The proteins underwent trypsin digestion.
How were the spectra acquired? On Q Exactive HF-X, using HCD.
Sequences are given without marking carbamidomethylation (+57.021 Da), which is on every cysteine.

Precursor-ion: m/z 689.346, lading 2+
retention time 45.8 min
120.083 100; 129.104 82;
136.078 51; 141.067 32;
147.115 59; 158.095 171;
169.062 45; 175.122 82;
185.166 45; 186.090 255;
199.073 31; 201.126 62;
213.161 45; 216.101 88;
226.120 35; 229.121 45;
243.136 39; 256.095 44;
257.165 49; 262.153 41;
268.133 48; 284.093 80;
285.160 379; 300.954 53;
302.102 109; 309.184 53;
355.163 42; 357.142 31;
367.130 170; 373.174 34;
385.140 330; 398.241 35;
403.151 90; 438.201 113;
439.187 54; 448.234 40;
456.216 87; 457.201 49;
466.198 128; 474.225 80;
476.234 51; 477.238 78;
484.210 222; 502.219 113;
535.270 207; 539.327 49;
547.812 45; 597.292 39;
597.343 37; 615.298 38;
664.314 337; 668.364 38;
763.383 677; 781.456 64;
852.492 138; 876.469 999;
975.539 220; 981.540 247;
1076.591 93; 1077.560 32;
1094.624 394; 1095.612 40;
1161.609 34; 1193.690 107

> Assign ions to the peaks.
y1	175.122
y2	262.153
y3	448.234
y4	535.270
y5	664.314
y6	763.383
y7	876.469
y8	975.539
y9	1076.591
b3	302.102
b4	403.151
b5	502.219
y1-NH3	158.095
b2-H2O	169.062
b3-H2O	284.093
b4-H2O	385.140
b5-H2O	484.210
b6-H2O	597.292
a5	474.225
internal VI-CO	185.166
internal TV	201.126
internal VI	213.161
internal VE	229.121
internal GDTV	373.174

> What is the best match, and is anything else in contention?
* EGDTVIVESWSR (prob. 0.99)
Apparently also in the isolation window: NAVLEAIETYKK (2+), giving y1 147.115, b2 186.090, b3 285.160, y4 539.327, y6 781.456, y7 852.492, y8 981.540, y9 1094.624, y10 1193.690